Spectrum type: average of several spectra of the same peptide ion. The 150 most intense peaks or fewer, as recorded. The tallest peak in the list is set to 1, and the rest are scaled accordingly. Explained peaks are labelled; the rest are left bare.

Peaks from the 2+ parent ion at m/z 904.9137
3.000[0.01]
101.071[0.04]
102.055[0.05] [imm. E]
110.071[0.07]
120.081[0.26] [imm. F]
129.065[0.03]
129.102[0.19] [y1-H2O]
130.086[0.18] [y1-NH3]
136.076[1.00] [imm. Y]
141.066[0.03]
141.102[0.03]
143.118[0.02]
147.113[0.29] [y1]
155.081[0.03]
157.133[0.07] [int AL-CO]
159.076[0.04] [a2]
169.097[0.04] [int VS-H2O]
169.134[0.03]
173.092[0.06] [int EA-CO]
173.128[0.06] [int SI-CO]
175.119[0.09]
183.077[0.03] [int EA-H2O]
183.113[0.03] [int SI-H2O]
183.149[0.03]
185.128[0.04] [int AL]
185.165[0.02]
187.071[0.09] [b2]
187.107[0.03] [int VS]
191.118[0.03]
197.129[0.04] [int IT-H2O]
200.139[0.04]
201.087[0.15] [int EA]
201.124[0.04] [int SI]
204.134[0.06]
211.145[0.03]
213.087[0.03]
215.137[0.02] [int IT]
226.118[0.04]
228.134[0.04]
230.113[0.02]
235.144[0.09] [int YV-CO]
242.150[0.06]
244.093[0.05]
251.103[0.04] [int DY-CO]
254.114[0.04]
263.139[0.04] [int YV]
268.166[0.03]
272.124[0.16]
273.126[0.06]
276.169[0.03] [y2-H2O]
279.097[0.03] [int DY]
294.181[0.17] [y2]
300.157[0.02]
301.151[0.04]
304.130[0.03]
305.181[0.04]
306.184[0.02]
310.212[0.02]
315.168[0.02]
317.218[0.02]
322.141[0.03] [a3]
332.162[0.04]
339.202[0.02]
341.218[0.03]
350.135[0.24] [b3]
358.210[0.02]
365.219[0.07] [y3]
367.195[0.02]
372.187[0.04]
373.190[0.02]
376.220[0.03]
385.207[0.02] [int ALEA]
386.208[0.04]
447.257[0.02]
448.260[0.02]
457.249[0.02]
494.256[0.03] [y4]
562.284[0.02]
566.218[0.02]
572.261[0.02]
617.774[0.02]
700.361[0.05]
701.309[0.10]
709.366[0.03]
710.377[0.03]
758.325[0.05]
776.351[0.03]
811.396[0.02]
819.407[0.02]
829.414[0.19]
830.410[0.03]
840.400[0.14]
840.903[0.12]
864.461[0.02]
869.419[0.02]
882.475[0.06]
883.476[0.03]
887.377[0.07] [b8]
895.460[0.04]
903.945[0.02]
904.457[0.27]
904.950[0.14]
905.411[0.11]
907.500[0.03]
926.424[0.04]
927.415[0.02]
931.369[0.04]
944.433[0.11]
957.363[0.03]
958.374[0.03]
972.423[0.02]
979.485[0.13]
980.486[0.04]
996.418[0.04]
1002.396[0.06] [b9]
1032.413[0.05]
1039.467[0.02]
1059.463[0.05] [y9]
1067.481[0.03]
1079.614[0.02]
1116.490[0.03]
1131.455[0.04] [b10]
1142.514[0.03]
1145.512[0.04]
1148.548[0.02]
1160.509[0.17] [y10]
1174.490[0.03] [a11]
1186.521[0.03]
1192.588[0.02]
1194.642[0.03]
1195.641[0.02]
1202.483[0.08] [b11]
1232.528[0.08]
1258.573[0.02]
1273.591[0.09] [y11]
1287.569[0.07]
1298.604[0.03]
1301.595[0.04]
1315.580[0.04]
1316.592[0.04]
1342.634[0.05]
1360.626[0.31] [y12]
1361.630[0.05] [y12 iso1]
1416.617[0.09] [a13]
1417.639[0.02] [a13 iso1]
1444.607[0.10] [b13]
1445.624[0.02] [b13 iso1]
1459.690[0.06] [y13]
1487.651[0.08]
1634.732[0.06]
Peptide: ADYVSITDDEALEAFK and a sodium ion in place of a proton (+21.982 Da), position not fixed by the fragments - 0.99
Organism: Escherichia coli

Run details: Sample origin: Escherichia coli. Fragmented by HCD.